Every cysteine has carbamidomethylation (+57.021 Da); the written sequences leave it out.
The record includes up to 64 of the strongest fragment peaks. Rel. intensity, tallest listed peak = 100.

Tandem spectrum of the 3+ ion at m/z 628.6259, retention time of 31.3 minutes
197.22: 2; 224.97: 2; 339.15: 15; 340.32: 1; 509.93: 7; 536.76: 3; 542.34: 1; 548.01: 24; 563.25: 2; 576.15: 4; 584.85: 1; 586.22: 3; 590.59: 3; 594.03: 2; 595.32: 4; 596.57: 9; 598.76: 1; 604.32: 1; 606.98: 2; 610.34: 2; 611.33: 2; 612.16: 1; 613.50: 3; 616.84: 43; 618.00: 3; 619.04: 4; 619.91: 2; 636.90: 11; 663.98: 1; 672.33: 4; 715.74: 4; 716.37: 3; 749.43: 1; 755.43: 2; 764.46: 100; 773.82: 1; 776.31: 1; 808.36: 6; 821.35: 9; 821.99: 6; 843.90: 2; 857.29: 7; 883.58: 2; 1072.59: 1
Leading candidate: EINPSATVDSTETKS[Phospho]PK
Reliability: moderate, 70%
Could also be: EINPSATVDS[Phospho]TETKSPK, very weak, 10%; EINPSATVDSTET[Phospho]KSPK, very weak, 10%; EINPSATVDST[Phospho]ETKSPK, very weak, 5%
Measured neutral mass: 1882.856 Da
Fragment annotation (best match): 224.97 is b2-18; 339.15 is b3-18; 536.76 is y9^2; 542.34 is y5-98; 548.01 is y15^3; 586.22 is y10^2; 595.32 is b6-17; 636.90 is y11^2; 672.33 is y12^2; 764.46 is y14^2; 821.35 is y15^2 or b15^2

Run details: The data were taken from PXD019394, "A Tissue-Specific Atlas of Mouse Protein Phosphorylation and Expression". The sample derives from Mus musculus. Sample conditions: run type: fraction series; material: testis; extract: phosphopeptides, SCX-IMAC enrichment; fraction: 8. Proteolysis was carried out with trypsin. Spectra were recorded on LTQ Orbitrap using CID fragmentation. Low-resolution MS/MS; allow 0.5 m/z on fragment masses.